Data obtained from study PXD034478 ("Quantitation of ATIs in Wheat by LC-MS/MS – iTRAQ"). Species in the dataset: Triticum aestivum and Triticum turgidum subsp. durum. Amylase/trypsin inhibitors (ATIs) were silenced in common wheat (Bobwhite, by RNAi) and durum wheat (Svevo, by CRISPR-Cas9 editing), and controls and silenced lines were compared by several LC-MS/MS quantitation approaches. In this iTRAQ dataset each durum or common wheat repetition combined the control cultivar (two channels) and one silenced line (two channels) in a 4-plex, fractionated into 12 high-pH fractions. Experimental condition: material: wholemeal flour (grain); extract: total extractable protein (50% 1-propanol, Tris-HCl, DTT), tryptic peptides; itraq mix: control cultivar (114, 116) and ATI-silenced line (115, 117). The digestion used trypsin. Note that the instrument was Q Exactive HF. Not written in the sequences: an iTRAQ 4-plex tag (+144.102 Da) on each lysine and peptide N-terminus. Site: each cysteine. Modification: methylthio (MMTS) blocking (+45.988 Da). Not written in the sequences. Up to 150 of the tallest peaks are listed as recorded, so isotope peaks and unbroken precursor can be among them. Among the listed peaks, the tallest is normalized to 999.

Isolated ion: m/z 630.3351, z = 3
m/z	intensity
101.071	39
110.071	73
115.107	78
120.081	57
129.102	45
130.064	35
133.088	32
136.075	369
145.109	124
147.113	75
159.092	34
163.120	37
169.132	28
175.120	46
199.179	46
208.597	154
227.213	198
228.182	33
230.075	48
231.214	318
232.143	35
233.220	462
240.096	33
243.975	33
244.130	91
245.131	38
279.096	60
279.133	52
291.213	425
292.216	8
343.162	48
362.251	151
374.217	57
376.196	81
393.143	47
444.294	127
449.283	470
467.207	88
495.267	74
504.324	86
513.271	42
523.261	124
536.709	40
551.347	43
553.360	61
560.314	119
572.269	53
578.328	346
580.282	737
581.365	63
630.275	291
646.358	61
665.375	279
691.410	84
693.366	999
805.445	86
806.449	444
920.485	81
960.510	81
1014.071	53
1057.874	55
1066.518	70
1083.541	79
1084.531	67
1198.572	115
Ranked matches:
1. SSGFGLIYDNLESAK	99%
Modifications: only the fixed ones; Precursor mass error: +0.7 ppm; Explained intensity: 65%; Backbone bonds with an ion: 13 of 14; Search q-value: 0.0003; Neutral mass: 1887.983 Da; Order not shown by the fragments: S2-G3
Assigned peaks:
tag reporter: 115.107
imm F: 120.081
imm Y: 136.075
whole tag: 145.109
internal DN: 230.075
b1: 232.143
internal YD: 279.096
y1: 291.213
y1 13C: 292.216
internal DNL: 343.162
y2: 362.251
b3: 376.196
y3: 449.283
a4: 495.267
b4: 523.261
y4-H2O: 560.314
y4: 578.328
b5: 580.282
y10-H2O(2+): 646.358
a6: 665.375
y5: 691.410
b6: 693.366
y6: 805.445
b7: 806.449
y7: 920.485
b9-H2O: 1066.518
y8: 1083.541
b9: 1084.531
b10: 1198.572